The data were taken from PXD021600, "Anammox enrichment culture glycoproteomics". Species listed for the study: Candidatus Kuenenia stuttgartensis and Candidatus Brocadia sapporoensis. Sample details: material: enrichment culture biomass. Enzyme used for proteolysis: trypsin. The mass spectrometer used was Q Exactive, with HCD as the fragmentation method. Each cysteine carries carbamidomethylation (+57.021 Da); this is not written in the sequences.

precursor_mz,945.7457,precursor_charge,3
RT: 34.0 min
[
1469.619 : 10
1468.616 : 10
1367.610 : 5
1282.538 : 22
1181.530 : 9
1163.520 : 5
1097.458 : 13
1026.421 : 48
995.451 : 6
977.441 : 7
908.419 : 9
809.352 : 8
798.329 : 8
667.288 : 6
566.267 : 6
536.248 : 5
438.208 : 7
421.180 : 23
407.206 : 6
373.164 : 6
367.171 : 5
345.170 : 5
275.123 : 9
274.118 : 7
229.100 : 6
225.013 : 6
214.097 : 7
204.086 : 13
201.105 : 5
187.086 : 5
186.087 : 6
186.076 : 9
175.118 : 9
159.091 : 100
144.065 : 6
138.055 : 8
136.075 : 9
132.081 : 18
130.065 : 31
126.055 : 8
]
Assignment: GTAHAQQDVSWWWGQAPMMMEMTR (0.99)
Modified residues: none | Elemental formula: C123H179N35O35S4 | Precursor mass error: -1.2 ppm | Share of listed intensity explained: 71% | Taxon: Kuenenia stuttgartiensis | Precursor neutral mass: 2834.215 Da | Stretches of unproven order: G1-H4, Q7-D8, G14-Q15, P17-M18, M22-T23
Peaks accounted for: 175.118 -> y1, 407.206 -> y3, 536.248 -> y4, 667.288 -> y5, 798.329 -> y6, 1026.421 -> y8, 1097.458 -> y9, 1282.538 -> y11, 1468.616 -> y12, 367.171 -> b4, 438.208 -> b5, 566.267 -> b6, 809.352 -> b8, 908.419 -> b9, 995.451 -> b10, 1181.530 -> b11, 1367.610 -> b12, 275.123 -> b6-NH3++, 977.441 -> b10-H2O, 1163.520 -> b11-H2O, 186.087 -> GQ internal, 201.105 -> PM-CO internal, 229.100 -> PM internal, 274.118 -> SW internal, 345.170 -> WW-CO internal, 373.164 -> WW internal, 159.091 -> imm W, 1469.619 -> y12 13C